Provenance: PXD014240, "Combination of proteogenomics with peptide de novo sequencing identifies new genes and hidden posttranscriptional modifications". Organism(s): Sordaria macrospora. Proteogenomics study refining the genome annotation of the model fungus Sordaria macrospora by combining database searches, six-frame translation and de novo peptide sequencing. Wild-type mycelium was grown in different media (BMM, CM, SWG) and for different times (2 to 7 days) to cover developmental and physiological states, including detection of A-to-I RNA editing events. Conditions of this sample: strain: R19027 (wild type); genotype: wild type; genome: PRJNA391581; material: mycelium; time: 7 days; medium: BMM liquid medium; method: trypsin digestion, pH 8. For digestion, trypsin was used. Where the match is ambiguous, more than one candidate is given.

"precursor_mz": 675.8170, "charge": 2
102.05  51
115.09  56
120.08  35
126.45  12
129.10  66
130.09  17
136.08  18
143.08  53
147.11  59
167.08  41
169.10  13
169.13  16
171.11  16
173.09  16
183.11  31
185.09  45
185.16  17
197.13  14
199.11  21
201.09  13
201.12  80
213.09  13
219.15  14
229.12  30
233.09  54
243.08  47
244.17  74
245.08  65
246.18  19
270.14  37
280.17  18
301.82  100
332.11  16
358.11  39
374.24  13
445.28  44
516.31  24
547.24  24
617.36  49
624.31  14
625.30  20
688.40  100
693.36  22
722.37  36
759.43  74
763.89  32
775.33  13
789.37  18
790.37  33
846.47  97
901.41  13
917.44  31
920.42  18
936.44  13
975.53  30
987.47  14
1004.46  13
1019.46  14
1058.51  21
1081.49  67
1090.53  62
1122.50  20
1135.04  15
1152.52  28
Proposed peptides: {"EMDESAATAANIK": "high, 99%"}
Mods: none
Error: +4.6 ppm
Intensity explained: 37%
Protein match: Pep3/Vps18/deep orange domain-containing protein (SMACR_05357, A0A8S8ZDY3)
Protein's organism: Sordaria macrospora
Fragment assignments:
102.05	a1
129.10	y1-H2O
130.09	y1-NH3
147.11	y1
233.09	a2
243.08	b2-H2O
332.11	int DES
358.11	b3-H2O
374.24	y3
445.28	y4
516.31	y5
617.36	y6
688.40	y7
759.43	y8
846.47	y9
1090.53	y11